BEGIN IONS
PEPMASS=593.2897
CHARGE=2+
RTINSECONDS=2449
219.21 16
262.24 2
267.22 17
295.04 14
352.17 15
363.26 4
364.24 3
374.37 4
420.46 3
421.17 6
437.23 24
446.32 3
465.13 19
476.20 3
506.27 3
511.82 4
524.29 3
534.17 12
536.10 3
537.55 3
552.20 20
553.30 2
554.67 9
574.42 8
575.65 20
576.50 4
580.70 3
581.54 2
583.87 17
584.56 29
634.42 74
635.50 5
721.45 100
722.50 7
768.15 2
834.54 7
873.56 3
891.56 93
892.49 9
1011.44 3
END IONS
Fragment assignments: y3 = 374.37, y5 = 634.42, y6 = 721.45, y7 = 834.54, y8 = 891.56, y8^2 = 446.32, y9^2 = 511.82, b2 = 295.04, b3 = 352.17, b4 = 465.13, b5 = 552.20, b9 = 1011.44, y8-18 = 873.56, b5-18 = 534.17, a2 = 267.22, a5 = 524.29, a4 or y8-18^2 = 437.23, parent-18^2 = 584.56, b5 iso1 = 553.30, y5 iso1 = 635.50, y6 iso1 = 722.50, y8 iso1 = 892.49
Potential peptides:
- YMGLSPYAQR	0.99
Modifications: none
Elemental formula: C53H80N14O15S
Theoretical neutral mass: 1184.5648 Da
Intensity explained: 81%
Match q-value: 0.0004
Precursor neutral mass: 1184.565 Da

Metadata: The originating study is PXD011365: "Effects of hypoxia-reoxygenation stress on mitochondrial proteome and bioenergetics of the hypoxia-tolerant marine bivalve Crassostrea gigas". The sample was taken from Magallana gigas. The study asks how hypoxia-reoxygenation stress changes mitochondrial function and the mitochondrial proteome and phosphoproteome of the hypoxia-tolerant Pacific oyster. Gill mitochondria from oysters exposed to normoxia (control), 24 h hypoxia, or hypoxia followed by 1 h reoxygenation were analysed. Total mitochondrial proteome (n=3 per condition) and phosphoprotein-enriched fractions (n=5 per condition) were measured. Sample details: material: gill mitochondria. Proteins were subjected to digestion with trypsin. Fragmentation type: CID. The fragment scans are low resolution (about ±0.5 m/z).